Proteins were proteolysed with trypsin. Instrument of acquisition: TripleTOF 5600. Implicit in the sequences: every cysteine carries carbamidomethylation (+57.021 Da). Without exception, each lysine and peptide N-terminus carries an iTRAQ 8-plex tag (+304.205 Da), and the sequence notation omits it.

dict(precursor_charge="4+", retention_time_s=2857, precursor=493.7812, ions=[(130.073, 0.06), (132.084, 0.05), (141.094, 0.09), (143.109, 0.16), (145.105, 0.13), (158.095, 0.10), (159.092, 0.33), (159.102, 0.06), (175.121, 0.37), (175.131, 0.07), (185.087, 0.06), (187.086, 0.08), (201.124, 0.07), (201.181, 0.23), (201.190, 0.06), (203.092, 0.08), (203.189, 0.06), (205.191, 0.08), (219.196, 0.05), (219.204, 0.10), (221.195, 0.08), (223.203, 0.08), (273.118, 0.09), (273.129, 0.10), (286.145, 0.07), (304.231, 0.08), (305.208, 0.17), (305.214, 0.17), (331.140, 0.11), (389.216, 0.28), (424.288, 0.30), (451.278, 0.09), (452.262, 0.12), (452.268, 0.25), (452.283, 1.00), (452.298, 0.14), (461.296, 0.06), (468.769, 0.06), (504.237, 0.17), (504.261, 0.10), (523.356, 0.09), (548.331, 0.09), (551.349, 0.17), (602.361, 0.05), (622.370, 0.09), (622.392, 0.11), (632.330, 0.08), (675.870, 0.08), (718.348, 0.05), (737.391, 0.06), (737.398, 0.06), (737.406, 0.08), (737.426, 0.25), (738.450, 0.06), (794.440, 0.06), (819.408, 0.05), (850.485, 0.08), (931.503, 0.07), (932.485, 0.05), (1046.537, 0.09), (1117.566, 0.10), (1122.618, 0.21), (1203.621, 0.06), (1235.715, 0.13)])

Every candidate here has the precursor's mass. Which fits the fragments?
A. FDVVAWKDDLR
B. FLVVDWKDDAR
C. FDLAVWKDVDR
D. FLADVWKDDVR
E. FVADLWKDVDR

Choose E, FVADLWKDVDR. A count of matched b and y ions gives 2 for A, 2 for B, 7 for C, 7 for D and 12 for E.

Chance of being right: 0.99
Fragment assignments:
175.121 → y1+
389.216 → y3+
504.237 → y4+
468.769 → y5++
1122.618 → y6+
1235.715 → y7+
675.870 → y8++
452.283 → b1+
551.349 → b2+
622.392 → b3+
737.406 → b4+
850.485 → b5+
158.095 → y1-NH3+
273.118 → y2-NH3+
424.288 → a1+
523.356 → a2+
548.331 → int. KD
159.092 → imm W
305.214 → cleaved tag